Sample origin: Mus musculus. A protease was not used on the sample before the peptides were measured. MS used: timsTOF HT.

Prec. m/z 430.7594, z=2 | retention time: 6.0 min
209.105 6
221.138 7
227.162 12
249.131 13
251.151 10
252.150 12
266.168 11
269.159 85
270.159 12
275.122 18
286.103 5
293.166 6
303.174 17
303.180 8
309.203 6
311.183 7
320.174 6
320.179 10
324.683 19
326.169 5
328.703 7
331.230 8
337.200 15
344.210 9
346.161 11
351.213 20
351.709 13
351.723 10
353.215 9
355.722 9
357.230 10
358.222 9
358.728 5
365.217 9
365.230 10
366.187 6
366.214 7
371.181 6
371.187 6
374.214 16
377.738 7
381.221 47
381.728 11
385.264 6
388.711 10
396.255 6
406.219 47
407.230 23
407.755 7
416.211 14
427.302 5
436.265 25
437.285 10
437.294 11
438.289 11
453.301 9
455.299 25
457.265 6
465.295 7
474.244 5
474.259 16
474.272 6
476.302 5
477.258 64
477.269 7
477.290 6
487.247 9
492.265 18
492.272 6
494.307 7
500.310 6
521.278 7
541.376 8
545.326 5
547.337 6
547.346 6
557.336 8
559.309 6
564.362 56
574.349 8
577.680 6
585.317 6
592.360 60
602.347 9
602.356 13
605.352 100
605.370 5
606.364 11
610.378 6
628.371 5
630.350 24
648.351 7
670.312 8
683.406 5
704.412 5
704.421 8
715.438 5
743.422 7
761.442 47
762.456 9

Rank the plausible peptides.
VGVKAHHL, 99%

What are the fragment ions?
  251.151 y2-H2O
  269.159 y2
  303.180 y5(2+)
  337.200 int. KAH
  346.161 int. AHH
  365.217 b7(2+)
  381.221 y7(2+)
  406.219 y3
  427.302 a5
  436.265 int. VKAH
  437.285 b5-H2O
  455.299 b5
  474.259 int. KAHH
  477.258 y4
  564.362 a6
  574.349 b6-H2O
  592.360 b6
  605.352 y5
  704.421 y6
  761.442 y7